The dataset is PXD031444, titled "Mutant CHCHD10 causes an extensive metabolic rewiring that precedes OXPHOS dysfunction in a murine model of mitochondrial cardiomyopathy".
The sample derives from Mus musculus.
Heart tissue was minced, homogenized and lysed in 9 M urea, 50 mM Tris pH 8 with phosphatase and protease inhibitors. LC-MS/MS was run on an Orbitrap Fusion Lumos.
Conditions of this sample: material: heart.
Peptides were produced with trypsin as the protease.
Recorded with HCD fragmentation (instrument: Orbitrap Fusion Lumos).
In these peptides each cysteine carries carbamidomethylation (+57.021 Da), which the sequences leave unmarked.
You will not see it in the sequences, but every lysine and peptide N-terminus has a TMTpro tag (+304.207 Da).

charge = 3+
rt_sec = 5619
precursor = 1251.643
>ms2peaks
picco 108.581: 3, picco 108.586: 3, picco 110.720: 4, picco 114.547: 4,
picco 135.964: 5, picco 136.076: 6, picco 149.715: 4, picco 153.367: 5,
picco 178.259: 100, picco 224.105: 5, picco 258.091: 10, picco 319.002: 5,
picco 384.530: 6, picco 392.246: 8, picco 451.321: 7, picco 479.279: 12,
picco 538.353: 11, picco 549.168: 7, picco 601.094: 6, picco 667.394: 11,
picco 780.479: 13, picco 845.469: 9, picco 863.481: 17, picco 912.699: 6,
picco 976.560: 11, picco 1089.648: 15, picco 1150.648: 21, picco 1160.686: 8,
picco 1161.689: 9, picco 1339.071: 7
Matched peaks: [(451.321, "y1+"), (538.353, "y2+"), (667.394, "y3+"), (780.479, "y4+"), (1150.648, "y7+"), (392.246, "b1+"), (479.279, "b2+"), (863.481, "b6+"), (976.560, "b7+"), (1089.648, "b8+"), (1160.686, "b9+"), (845.469, "b6-H2O+"), (258.091, "int. PC"), (136.076, "imm. Y"), (1161.689, "b9+ 13C")]
Candidate: SSPSLSILAGGQCNESVGYYVEPCIIESK (0.90)
PTMs: only the fixed ones
Elemental formula: C151[13C]14H264N36[15N]4O54S2
Calculated mass: 3751.8934 Da
Matched intensity: 49%
Cleavages seen: 11 of 28
From protein: Delta-1-pyrroline-5-carboxylate dehydrogenase, mitochondrial (Aldh4a1, Q8CHT0)
Organism: Mus musculus
Neutral mass: 3751.907 Da
Residues whose order the peaks leave open: P3-S6, G10-E22, P23-I25